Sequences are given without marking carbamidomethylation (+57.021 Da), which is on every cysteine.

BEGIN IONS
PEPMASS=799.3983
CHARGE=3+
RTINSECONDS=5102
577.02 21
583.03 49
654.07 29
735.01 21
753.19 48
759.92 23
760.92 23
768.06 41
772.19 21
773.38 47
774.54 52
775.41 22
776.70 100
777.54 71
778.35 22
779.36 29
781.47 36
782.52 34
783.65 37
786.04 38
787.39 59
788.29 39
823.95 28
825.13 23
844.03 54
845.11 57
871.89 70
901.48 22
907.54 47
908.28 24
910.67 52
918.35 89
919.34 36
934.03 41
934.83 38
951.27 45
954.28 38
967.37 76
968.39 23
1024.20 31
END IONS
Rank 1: GVADFSPAVSPSGIWTAVASYGEK (high)
Mods: none
Chemical formula: C109H162N26O35
Calculated mass: 2395.1696 Da
Intensity explained: 33%
Bonds covered: 7 of 23
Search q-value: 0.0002
Observed mass: 2395.173 Da
Order not fixed by the main ion series: G1-F5, P7-V9, S10-A17, Y21-K24
Identified fragments:
y15++ 776.70
b18++ 871.89
y18++ 910.67
y5 583.03
y7 753.19
b19++ 907.54
b20++ 951.27
y19++ 954.28
y6 654.07
y9-NH3 908.28
y18-H2O++ 901.48
b6 577.02

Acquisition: Protein cleavage by trypsin. These are CID spectra. MS2 resolution: low (0.5 m/z tolerance).